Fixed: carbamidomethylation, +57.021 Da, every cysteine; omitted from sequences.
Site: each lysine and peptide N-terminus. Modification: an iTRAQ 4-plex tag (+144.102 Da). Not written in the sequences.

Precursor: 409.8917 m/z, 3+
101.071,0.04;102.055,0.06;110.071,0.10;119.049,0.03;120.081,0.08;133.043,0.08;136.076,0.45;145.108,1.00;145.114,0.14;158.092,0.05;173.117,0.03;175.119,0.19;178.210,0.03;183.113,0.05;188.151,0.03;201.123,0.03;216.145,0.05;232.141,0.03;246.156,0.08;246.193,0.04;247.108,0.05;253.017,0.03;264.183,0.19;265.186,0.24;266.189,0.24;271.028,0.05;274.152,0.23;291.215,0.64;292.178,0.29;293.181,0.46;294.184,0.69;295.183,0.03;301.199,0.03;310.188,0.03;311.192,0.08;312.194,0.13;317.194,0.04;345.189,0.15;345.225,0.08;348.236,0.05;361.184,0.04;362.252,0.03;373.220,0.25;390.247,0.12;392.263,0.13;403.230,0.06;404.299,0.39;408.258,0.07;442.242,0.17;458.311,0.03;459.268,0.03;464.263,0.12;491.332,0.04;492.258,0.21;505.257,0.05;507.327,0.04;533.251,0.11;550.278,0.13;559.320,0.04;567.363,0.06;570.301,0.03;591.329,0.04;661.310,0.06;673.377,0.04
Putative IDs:
- EVCQYLK, probability 0.98
Modified residues: only the fixed ones | Elemental formula: C49[13C]6H90N12[15N]2O15S | Monoisotopic mass: 1226.6573 Da | Error: -3.3 ppm | Share of listed intensity explained: 42% | Backbone bonds with an ion: 6 of 6 | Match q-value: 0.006 | Organism: Mus musculus | Neutral mass: 1226.653 Da
Matched peaks: Q immonium 101.071 | E immonium 102.055 | C(cam) immonium 133.043 | Y immonium 136.076 | cleaved tag 145.108 | a1 246.156 | b1 274.152 | y1 291.215 | a2 345.225 | b2 373.220 | y2 404.299 | a3 505.257 | b3 533.251 | y3 567.363 | b4 661.310

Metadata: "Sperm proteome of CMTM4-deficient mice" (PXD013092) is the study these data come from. Sample from Mus musculus. Sample details: material: sperm; itraq mix: Cmtm4 knockout and wild type. Proteolytic enzyme: trypsin. The experiment used Q Exactive as its mass spectrometer.